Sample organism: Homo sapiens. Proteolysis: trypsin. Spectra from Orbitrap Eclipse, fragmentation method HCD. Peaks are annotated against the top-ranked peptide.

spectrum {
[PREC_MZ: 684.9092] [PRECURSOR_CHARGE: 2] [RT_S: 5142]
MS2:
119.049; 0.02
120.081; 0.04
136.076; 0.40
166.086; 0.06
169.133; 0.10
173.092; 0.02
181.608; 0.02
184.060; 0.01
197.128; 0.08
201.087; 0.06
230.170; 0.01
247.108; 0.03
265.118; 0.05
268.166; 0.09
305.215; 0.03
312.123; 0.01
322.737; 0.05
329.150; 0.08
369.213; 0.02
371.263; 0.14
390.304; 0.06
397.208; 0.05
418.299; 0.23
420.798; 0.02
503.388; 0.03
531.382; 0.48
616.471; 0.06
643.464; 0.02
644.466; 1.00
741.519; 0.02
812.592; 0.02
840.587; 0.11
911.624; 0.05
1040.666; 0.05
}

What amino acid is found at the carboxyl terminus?
Phenylalanine [F].

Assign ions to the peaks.
y1 = 166.086 | y2 = 329.150 | b1 = 418.299 | b2 = 531.382 | b3 = 644.466 | b4 = 741.519 | b5 = 840.587 | b6 = 911.624 | b7 = 1040.666 | a1 = 390.304 | a2 = 503.388 | a3 = 616.471 | a5 = 812.592 | PV-CO internal = 169.133 | AE-CO internal = 173.092 | PV internal = 197.128 | AE internal = 201.087 | PVA internal = 268.166 | PVAE internal = 397.208 | imm F = 120.081 | imm Y = 136.076 | intact tag = 305.215

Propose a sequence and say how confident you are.
(tmtpro)-LLLPVAEYF 0.99